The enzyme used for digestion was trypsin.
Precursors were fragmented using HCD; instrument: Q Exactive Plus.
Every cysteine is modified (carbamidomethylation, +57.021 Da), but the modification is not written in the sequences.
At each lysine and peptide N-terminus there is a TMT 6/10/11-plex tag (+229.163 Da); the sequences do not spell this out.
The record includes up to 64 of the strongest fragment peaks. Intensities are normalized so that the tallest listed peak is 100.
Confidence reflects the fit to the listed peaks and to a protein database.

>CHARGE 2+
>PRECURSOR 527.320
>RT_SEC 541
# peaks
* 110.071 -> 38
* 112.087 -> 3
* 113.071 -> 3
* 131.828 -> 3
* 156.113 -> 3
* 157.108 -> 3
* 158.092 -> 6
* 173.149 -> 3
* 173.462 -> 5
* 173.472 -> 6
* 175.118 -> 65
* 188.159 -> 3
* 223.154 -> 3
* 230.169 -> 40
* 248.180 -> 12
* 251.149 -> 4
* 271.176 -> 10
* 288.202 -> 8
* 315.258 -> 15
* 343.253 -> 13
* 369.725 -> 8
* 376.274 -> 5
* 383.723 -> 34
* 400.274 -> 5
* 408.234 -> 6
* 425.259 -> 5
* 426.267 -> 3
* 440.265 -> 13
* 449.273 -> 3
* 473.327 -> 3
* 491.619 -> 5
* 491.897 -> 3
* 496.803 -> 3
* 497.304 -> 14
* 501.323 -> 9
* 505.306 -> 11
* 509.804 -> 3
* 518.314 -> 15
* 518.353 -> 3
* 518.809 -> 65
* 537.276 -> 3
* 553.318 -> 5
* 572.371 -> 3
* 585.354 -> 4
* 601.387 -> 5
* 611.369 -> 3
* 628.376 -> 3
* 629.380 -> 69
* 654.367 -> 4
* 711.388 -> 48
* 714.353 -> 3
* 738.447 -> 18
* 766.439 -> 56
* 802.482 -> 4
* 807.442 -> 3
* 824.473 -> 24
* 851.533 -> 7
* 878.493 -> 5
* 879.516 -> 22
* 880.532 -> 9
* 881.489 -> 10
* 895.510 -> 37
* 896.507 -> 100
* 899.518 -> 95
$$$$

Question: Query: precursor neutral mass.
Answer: 1052.625 Da, which is the difference m/z − 1.00728 multiplied by 2.

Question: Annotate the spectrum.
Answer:
y1 +R	175.118
y2 +I	288.202
y3 +H	425.259
y4 +Q	553.318
y5 +T	654.367
y6 +G	711.388
b1 +L	343.253
b2 +G	400.274
b3 +T	501.323
b4 +Q	629.380
b5 +H	766.439
b5(2+)	383.723
b6 +I	879.516
b6(2+)	440.265
y1-H2O	157.108
y1-NH3	158.092
y2-NH3	271.176
y3-NH3	408.234
b4-H2O	611.369
a1	315.258
a3	473.327
a4	601.387
a5	738.447
a6	851.533
parent-H2O(2+)	518.314
parent-NH3(2+)	518.809
int. HI-CO	223.154
int. HI	251.149
imm. H	110.071
imm. R-NH3	112.087
cleaved tag	230.169

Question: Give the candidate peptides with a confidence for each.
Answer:
1. LGTQHIR - 99%